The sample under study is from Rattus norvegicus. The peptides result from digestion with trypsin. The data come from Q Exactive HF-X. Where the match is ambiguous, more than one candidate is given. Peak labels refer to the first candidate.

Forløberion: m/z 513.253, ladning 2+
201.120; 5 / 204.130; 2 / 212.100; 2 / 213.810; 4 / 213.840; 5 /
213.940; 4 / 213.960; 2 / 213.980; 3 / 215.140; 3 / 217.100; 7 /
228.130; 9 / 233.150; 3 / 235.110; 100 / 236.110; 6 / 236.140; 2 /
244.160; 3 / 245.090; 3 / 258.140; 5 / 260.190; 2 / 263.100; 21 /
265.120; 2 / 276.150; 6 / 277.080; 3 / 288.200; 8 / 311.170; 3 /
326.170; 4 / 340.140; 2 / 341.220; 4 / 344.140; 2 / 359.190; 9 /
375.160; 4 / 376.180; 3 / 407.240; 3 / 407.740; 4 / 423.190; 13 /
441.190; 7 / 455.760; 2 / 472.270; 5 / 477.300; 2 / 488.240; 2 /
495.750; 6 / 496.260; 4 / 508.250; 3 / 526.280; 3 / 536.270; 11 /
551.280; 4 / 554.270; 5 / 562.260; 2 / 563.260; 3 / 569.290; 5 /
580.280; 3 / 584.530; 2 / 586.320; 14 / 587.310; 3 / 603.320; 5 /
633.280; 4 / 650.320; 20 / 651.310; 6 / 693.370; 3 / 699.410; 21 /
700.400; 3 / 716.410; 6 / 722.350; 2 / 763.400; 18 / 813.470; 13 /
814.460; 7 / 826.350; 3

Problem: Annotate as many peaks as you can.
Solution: 276.150: y_2 +EK, 423.190: y_3 +M[Oxidation], 536.270: y_4 +L, 650.320: y_5 +N, 763.400: y_6 +L, 263.100: b_2 +DF, 376.180: b_3 +L, 603.320: b_5 +NL, 258.140: y_2-H2O, 359.190: y_3-CH4SO, 586.320: y_5-CH4SO, 633.280: y_5-NH3, 245.090: b_2-H2O, 235.110: a_2

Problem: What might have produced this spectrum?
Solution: DFLNLM[Oxidation]EK (confidence 0.98)

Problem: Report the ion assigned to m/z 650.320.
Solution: The annotation at m/z 650.320 is y_5, which stands for the last 5 residues (NLMEK), charge 1+.